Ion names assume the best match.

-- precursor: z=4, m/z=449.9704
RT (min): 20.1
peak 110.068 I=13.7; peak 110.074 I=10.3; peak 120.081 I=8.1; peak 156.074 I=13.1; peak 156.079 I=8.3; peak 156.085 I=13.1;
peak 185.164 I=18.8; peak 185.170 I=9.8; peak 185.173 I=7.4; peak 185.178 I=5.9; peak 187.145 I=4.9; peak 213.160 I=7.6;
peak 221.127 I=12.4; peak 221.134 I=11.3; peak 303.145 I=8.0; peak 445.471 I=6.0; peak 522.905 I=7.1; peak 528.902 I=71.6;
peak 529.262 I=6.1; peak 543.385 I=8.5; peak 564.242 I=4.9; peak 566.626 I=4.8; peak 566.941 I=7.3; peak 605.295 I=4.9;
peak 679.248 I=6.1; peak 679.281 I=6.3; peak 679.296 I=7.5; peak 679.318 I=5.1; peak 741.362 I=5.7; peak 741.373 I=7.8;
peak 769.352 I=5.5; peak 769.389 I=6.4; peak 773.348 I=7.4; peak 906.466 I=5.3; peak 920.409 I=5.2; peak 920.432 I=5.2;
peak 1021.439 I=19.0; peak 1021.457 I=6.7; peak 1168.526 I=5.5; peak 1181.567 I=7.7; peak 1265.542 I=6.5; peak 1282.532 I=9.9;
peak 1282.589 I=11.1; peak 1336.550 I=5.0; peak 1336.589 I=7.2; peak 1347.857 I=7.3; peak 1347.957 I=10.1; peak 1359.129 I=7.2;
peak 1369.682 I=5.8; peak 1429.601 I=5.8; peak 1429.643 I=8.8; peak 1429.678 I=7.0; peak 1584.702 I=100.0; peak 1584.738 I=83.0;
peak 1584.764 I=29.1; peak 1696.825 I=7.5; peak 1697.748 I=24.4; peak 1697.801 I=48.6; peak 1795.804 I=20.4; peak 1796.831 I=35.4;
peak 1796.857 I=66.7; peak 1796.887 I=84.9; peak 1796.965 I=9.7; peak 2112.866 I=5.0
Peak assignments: 156.079 is y1 +H; 303.145 is y2 +F; 564.242 is y4 +FN; 679.281 is y5 +D; 1336.589 is y10; 1584.702 is y12 +TF; 528.902 is y12^3+; 1697.801 is y13 +I; 213.160 is b2 +VI; 185.164 is a2; 445.471 is p-H2O^4+; 1796.857 is p; 110.074 is imm(H); 120.081 is imm(F)
Hits:
1) VITFNRYSHDFNFH | firm, 99%
Modifications: none
Calculated mass: 1795.8431 Da
Intensity explained: 38%
Observed mass: 1795.852 Da
Stretches of unproven order: T3-F4, N5-H9, F11-N12

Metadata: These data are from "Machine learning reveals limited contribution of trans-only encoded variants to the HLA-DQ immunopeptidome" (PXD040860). Species sampled: Homo sapiens. Sample conditions: run type: fraction series; strain: IHW09063; material: HLA-homozygous B lymphoblastoid cells; medium: RPMI with 15% fetal bovine serum and sodium pyruvate; extract: HLA-DQ-bound peptides (SPVL3 antibody affinity eluate); fraction: RP-HPLC fraction 21. No protease step here; the peptides were measured undigested. MS used: TripleTOF 5600.